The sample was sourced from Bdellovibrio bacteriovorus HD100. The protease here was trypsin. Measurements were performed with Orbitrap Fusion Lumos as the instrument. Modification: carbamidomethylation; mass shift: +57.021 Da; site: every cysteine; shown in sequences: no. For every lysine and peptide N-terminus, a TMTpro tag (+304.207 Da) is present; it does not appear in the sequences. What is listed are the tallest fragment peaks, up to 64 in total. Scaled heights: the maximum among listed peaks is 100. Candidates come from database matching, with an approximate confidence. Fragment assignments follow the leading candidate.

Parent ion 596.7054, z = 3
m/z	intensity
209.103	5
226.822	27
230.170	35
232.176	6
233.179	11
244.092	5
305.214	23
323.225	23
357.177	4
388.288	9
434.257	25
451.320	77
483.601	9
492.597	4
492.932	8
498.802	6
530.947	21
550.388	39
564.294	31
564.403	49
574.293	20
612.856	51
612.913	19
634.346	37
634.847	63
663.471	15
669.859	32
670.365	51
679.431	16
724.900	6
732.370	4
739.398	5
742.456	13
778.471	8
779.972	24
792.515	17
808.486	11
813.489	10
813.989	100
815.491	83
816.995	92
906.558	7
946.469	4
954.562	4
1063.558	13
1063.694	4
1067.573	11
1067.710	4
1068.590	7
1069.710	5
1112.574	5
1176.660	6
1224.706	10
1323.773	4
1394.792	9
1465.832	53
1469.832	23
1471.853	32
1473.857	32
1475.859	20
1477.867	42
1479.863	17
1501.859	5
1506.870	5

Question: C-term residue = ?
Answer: It is lysine (K).

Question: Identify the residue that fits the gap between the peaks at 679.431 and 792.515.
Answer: It works out to 113.084, which fits leucine or isoleucine (L/I) (residue mass 113.084).

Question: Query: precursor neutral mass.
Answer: Applying (m/z − 1.00728) × 3 yields 1787.094 Da.

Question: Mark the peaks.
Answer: 451.32 y1 | 612.86 b6++ | 564.40 y2 | 564.29 b3 | 305.21 whole tag | 612.91 y5++ | 792.52 y4 | 679.43 y3 | 1224.71 b6 | 498.80 b4++

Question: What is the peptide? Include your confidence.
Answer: GSDKLDIK
Reliability: firm

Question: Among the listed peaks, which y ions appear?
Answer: y1, y2, y3, y4 and y5.

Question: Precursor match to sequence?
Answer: We calculate m/z 596.7064, so the error is -1.7 ppm.